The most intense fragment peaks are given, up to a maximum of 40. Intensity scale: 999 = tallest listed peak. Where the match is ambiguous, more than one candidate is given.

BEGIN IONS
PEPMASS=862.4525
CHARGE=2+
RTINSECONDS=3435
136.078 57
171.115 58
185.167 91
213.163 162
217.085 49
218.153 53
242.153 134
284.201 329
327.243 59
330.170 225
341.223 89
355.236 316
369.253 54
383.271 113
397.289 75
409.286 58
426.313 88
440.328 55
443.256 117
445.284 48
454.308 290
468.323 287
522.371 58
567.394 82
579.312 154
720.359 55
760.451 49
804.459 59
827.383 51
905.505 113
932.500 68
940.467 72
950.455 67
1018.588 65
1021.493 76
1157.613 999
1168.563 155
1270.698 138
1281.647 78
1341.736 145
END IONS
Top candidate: TDLIIFATESGIDNSK [90%]
Calculated mass: 1722.8676 Da; Error: +13.2 ppm; Protein: Hydroxymethylglutaryl-CoA synthase (KII88_06345, A0AB35G0E6); Taxon: Leuconostoc gelidum; Observed mass: 1722.890 Da
Peak labels:
  330.170 b3
  1168.563 y11
  443.256 b4
  1281.647 y12
  1021.493 y10
  950.455 y9
  720.359 y7
  217.085 b2
Further peaks fit a co-eluting peptide: LVAVALPQGDMALNIAK [z=2] - b2 213.163, y2 218.153, b3 284.201, b4 383.271, y4 445.284, b5 454.308, b6 567.394, y7 760.451, y9 932.500, y11 1157.613, y12 1270.698, y13 1341.736

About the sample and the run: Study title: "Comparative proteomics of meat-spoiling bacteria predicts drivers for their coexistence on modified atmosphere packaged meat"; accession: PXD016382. The sample: material: bacterial cells; medium: meat simulation medium; time: exponential growth phase. The protease here was trypsin. Recorded with HCD fragmentation (instrument: Q Exactive HF-X).